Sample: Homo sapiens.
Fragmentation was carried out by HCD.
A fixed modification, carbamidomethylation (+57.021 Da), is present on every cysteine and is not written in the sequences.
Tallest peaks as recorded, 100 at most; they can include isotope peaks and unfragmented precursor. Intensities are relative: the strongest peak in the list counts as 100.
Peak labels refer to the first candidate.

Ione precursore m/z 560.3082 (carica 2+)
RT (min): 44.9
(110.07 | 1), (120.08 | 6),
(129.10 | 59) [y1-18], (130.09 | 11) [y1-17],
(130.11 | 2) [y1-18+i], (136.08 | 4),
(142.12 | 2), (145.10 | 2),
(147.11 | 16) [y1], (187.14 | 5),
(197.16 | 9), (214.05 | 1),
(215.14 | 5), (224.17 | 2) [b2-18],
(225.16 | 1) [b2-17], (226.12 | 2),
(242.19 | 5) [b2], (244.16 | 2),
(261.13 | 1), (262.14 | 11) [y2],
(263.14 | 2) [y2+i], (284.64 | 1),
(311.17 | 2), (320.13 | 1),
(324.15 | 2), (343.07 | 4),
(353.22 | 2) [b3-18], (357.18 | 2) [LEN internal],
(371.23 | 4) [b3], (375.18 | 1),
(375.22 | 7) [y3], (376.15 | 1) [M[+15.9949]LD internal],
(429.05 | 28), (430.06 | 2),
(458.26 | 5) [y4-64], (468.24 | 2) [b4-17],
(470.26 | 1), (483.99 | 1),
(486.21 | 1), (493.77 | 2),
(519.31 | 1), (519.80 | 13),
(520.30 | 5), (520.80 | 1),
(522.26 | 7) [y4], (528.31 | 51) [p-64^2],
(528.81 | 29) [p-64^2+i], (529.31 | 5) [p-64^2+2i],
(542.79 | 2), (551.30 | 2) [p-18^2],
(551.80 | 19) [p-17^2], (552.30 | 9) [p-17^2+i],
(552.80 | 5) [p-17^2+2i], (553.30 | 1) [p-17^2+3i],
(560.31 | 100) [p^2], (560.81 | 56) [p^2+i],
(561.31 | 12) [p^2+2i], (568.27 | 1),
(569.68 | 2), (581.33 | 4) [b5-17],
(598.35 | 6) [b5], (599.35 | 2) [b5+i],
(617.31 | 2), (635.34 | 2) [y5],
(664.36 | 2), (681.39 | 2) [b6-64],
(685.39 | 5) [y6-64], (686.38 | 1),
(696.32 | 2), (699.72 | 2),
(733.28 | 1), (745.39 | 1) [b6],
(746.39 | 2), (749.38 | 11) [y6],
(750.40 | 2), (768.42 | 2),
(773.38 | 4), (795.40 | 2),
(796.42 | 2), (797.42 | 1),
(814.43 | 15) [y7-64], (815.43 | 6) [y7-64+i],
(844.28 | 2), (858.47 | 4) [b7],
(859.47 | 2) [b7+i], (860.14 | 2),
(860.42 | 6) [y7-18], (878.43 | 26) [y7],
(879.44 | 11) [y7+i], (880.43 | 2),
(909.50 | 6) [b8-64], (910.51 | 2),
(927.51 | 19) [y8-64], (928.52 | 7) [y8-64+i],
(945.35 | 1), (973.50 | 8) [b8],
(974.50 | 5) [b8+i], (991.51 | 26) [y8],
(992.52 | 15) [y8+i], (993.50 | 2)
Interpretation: KLENLM[+15.9949]LDK (0.99)
Modifications: oxidation on M6; Bond coverage: 8 of 8; Neutral mass: 1118.602 Da